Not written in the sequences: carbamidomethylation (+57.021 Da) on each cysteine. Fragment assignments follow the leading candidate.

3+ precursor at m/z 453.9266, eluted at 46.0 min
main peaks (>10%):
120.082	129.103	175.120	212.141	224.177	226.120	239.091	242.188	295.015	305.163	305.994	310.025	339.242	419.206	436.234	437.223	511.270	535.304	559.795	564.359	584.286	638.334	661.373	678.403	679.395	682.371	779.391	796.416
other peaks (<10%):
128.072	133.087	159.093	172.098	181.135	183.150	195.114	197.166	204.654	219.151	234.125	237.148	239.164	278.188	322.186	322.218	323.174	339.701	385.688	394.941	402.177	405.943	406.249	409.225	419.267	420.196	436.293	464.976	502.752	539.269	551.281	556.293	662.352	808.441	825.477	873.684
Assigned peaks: {"y1+": 175.12, "y2+": 322.19, "y3+": 436.23, "y4+": 535.30, "y5+": 682.37, "y6+": 796.42, "y8++": 511.27, "y9++": 559.80, "b2+": 242.19, "b3+": 339.24, "b4+": 436.29, "b5+": 564.36, "b6+": 678.40, "b6++": 339.70, "b7+": 825.48, "y2-NH3+": 305.16, "y3-NH3+": 419.21, "y6-NH3+": 779.39, "y8-NH3++": 502.75, "y9-NH3++": 551.28, "b2-H2O+": 224.18, "b3-NH3+": 322.22, "b4-NH3+": 419.27, "b6-NH3+": 661.37, "b7-NH3+": 808.44, "int(PP)": 195.11, "int(PQ)": 226.12, "int(PPQ)": 323.17, "int(PPQNF)": 584.29, "imm(F)": 120.08}
Suggested sequence: KLPPQNFVNFR
Chance of being right: 0.99
Lower-ranked matches: nothing close
PTMs: none
Elemental formula: C64H98N18O15
Calculated mass: 1358.7459 Da
Mass error: +8.9 ppm
Bond coverage: 9 of 10
From protein: Rho GTPase-activating protein 17 (ARHGAP17, Q68EM7)
Location: 366-376
Species: Homo sapiens
Stretches of unproven order: K1-L2

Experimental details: Biological source: Homo sapiens. Fragmentation | HCD.